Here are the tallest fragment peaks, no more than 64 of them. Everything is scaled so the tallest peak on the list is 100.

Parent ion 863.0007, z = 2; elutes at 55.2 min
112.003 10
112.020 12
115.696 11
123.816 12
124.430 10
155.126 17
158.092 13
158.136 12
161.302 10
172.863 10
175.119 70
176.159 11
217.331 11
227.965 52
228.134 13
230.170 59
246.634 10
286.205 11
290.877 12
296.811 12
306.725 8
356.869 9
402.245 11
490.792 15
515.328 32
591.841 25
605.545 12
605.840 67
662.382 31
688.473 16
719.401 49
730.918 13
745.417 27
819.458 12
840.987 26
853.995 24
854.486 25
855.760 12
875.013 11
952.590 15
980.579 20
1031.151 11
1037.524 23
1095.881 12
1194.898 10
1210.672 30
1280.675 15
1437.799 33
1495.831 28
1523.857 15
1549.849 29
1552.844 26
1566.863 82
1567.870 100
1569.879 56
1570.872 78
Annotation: 175.12 = y1 +R, 402.25 = y3 +NL, 515.33 = y4 +L, 745.42 = y6 +TE, 1037.52 = y8 +YE, 688.47 = b2 +(tmt)-TK(tmt), 980.58 = b4 +YE, 1210.67 = b6 +TE, 605.84 = b6^2, 662.38 = b7^2 +L, 1437.80 = b8 +N, 719.40 = b8^2, 158.09 = y1-17, 952.59 = a4, 854.00 = p-18^2, 854.49 = p-17^2, 230.17 = tag ion
Top hit: (tmt)-TK(tmt)YETELNLR
Posterior probability: 0.99
Next best: nothing close
Modifications: a TMT 6/10/11-plex tag on the N-terminus and a TMT 6/10/11-plex tag on K2; Precursor mass error: -0.3 ppm; Backbone bonds with an ion: 6 of 9; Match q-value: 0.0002; Protein: Keratin, type I cytoskeletal 14 (KRT14, P02533); Protein's organism: Homo sapiens; Order not fixed by the main ion series: T1-K2, Y3-E4, T5-E6

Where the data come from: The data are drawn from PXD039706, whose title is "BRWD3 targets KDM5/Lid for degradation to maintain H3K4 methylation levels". The origin of the sample is Drosophila melanogaster. The proteins underwent trypsin digestion. The instrument was Orbitrap Fusion, and the fragmentation method was HCD.